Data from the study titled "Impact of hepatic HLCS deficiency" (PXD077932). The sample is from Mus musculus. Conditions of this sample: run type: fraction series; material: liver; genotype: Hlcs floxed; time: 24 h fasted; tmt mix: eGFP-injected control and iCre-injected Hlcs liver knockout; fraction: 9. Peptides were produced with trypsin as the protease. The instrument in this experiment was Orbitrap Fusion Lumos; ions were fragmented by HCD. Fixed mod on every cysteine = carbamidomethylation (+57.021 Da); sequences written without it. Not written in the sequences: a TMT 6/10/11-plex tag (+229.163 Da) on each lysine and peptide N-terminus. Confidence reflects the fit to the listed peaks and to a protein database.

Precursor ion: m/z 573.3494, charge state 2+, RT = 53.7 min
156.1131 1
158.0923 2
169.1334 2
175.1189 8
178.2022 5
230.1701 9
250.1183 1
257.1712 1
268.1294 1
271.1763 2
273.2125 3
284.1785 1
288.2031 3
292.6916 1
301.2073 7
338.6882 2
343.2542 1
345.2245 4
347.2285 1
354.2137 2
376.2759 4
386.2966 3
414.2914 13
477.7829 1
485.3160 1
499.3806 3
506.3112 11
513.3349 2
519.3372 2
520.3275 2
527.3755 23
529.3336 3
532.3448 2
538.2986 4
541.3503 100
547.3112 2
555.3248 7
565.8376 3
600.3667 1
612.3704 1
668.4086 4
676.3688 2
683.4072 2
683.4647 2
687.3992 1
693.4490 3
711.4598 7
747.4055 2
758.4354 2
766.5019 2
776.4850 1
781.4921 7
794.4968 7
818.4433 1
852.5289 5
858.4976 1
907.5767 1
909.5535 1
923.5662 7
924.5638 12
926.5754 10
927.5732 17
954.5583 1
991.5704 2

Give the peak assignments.
175.12 [y1+ +R] | 288.20 [y2+ +L] | 301.21 [b1+ +A] | 414.29 [b2+ +L] | 527.38 [b3+ +L] | 711.46 [b5+ +PS] | 858.50 [b6+ +M(ox)] | 158.09 [y1-NH3+] | 271.18 [y2-NH3+] | 555.32 [y5-CH4SO+] | 668.41 [y6-CH4SO+] | 781.49 [y7-CH4SO+] | 693.45 [b5-H2O+] | 794.50 [b6-CH4SO+] | 907.58 [b7-CH4SO+] | 273.21 [a1+] | 386.30 [a2+] | 499.38 [a3+] | 683.46 [a5+] | 541.35 [precursor-CH4SO++] | 230.17 [cleaved tag]

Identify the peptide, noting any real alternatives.
ALLPSM(ox)LR - confident, 99%

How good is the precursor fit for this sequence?
By calculation the m/z is 573.3493, which means an error of +0.1 ppm.

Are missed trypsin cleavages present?
There are none.